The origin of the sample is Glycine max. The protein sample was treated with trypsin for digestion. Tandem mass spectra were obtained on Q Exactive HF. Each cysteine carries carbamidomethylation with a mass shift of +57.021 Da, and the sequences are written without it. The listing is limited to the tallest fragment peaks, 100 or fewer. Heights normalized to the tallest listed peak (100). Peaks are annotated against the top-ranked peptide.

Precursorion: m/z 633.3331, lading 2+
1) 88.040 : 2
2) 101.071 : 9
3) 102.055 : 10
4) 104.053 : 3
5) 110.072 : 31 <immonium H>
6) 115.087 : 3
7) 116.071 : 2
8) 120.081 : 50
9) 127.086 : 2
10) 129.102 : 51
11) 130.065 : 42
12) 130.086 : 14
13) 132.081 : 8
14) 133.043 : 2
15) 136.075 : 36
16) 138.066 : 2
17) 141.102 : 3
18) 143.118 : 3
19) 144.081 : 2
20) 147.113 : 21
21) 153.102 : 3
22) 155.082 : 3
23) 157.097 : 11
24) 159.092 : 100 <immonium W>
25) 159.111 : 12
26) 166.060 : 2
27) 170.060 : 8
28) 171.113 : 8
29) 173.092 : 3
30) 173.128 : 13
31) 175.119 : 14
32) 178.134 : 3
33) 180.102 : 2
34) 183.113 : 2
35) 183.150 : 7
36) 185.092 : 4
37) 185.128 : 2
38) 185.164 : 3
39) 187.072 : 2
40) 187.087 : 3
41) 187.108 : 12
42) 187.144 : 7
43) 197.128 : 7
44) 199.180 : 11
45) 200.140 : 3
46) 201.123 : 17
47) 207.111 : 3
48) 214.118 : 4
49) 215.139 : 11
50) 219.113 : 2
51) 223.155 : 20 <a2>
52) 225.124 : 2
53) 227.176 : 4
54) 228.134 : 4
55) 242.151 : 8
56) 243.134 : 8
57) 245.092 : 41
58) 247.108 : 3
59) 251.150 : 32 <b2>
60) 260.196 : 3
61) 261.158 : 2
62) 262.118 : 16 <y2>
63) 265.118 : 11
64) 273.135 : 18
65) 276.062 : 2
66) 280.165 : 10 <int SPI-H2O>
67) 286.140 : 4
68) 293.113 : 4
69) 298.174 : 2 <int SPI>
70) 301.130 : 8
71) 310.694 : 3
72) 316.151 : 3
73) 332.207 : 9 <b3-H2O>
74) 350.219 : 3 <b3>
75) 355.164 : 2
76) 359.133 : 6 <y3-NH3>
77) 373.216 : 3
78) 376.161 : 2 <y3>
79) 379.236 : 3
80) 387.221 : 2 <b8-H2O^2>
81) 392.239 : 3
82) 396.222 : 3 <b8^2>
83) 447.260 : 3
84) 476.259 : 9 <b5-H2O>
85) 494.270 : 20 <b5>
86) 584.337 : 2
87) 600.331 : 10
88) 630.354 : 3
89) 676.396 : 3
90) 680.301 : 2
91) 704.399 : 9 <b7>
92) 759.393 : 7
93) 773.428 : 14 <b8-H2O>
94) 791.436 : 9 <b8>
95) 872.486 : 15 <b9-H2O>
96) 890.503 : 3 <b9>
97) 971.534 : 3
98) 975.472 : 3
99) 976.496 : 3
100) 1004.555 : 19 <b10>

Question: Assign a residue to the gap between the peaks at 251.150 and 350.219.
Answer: The observed gap, 99.069, agrees with the residue mass of valine (V), 99.068.

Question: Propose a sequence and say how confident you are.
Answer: HLVGSPISVNWG - almost certain

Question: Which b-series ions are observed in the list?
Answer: b2, b3, b5, b7, b8, b9 and b10.

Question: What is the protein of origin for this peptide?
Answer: Subtilisin-like protease (LOC100776647, A0A0R4J5Q8), residues 749 to 760.